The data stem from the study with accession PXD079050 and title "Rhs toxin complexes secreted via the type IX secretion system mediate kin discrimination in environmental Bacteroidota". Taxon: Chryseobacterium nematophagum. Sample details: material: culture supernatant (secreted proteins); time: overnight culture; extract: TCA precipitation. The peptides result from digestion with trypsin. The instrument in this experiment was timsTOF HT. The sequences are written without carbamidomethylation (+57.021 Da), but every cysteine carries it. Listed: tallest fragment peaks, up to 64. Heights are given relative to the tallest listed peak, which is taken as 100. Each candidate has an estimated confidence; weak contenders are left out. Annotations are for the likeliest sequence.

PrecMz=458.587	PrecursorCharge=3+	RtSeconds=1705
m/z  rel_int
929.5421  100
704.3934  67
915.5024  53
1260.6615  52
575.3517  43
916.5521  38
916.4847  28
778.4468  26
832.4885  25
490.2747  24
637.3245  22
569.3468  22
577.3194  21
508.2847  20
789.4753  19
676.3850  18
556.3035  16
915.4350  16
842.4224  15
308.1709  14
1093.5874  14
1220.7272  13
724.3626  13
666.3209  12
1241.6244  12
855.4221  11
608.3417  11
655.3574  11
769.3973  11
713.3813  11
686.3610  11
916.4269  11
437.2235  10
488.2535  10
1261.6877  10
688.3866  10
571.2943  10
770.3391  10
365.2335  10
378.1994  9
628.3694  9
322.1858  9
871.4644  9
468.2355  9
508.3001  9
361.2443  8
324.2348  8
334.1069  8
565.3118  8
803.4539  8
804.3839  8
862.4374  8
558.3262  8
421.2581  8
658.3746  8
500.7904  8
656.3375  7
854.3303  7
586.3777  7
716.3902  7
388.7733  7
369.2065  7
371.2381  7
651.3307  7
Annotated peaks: 575.3517 [y5] | 704.3934 [y6] | 832.4885 [y7] | 929.5421 [y8] | 500.7904 [y9²⁺] | 565.3118 [y10²⁺] | 1260.6615 [y11] | 558.3262 [y5-NH3] | 556.3035 [y10-H2O²⁺]
Call: LMEAPKESITVR
Confidence: 99%
Modified residues: none | Chemical formula: C59H104N16O19S | Theoretical neutral mass: 1372.7384 Da | Matched intensity: 31% | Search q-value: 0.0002
Another precursor seems to contribute: HGISIFNK, 2+, precursor 458.25. Ions: 308.1709 [b3] | 508.2847 [b5] | 608.3417 [y5] | 655.3574 [b6] | 769.3973 [b7] | 778.4468 [y7]